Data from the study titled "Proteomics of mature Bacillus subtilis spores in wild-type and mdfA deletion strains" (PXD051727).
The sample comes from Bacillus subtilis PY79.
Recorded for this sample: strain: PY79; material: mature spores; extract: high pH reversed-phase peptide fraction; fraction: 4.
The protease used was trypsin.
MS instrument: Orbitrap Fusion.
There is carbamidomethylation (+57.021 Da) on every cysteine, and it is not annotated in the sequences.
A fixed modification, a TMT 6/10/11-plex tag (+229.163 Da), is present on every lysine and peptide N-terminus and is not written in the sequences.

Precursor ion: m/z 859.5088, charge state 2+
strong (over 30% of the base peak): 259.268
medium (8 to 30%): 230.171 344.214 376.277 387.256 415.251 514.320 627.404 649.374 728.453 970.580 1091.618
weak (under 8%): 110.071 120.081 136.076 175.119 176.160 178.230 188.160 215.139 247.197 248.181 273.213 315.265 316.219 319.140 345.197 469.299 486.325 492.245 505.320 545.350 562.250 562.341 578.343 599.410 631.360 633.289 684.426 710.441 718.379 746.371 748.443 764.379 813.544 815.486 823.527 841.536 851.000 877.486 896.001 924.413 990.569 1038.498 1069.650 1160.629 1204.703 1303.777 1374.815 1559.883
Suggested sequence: NAVITLEVSGEK (confident, 99%)
Calculated monoisotopic mass: 1717.0027 Da; Mass error: +0.2 ppm; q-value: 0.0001; Species: Bacillus subtilis; Stretches of unproven order: none
Peak identities: cleaved tag 230.171, b3 514.320, b2 415.251, b4 627.404, b1 344.214, y1 376.277, y4 649.374, b7 970.580, b5 728.453, a2 387.256, y8 1091.618, y5 748.443, a3 486.325, y3 562.341, y7 990.569, y6 877.486, y9 1204.703, b6 841.536, b5-H2O 710.441, a1 316.219, b6-H2O 823.527, b8 1069.650, y2 505.320, y10 1303.777, y4-H2O 631.360, internal IT 215.139, a4 599.410, y11 1374.815, prec-NH3++ 851.000, a6 813.544